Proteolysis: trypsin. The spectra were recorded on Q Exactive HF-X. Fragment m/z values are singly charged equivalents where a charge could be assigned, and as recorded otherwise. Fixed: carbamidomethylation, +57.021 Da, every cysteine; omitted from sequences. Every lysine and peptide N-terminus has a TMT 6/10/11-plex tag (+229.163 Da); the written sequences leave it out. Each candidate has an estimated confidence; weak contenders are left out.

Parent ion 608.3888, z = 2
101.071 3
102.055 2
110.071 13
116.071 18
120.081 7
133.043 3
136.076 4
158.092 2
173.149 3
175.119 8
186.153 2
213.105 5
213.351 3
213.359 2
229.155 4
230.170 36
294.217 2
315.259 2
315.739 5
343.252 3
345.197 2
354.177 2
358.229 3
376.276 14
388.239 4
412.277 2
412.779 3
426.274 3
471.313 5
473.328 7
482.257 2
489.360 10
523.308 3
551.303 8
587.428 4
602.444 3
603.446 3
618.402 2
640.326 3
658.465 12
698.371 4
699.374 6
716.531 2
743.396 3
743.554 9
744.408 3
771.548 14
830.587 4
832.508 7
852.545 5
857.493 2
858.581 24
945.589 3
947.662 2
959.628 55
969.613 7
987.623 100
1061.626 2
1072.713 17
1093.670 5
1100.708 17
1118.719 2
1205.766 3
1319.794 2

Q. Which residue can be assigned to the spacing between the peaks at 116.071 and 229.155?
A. The spacing comes out at 113.084. That corresponds to leucine or isoleucine (L/I), residue mass 113.084.

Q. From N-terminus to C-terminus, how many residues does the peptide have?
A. It contains 7 residues.

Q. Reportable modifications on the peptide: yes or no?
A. Modifications to report: none.

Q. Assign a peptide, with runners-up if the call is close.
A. KAISELP
Probability: 98%

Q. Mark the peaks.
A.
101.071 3 ?
102.055 2 imm. E
110.071 13 ?
116.071 18 y1
120.081 7 ?
133.043 3 ?
136.076 4 ?
158.092 2 ?
173.149 3 ?
175.119 8 ?
186.153 2 ?
213.105 5 ?
213.351 3 ?
213.359 2 ?
229.155 4 y2
230.170 36 tag ion
294.217 2 ?
315.259 2 ?
315.739 5 ?
343.252 3 ?
345.197 2 ?
354.177 2 ?
358.229 3 ?
376.276 14 ?
388.239 4 ?
412.277 2 ?
412.779 3 ?
426.274 3 ?
471.313 5 ?
473.328 7 ?
482.257 2 ?
489.360 10 ?
523.308 3 ?
551.303 8 ?
587.428 4 b1
602.444 3 ?
603.446 3 ?
618.402 2 ?
640.326 3 ?
658.465 12 b2
698.371 4 ?
699.374 6 ?
716.531 2 ?
743.396 3 ?
743.554 9 a3
744.408 3 ?
771.548 14 b3
830.587 4 a4
832.508 7 ?
852.545 5 ?
857.493 2 ?
858.581 24 b4
945.589 3 ?
947.662 2 ?
959.628 55 a5
969.613 7 b5-H2O
987.623 100 b5
1061.626 2 ?
1072.713 17 a6
1093.670 5 ?
1100.708 17 b6
1118.719 2 ?
1205.766 3 ?
1319.794 2 ?

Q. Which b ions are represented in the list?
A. b1, b2, b3, b4, b5 and b6.

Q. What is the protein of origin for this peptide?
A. Allograft inflammatory factor 1 (AIF1, P55008), residues 141 to 147.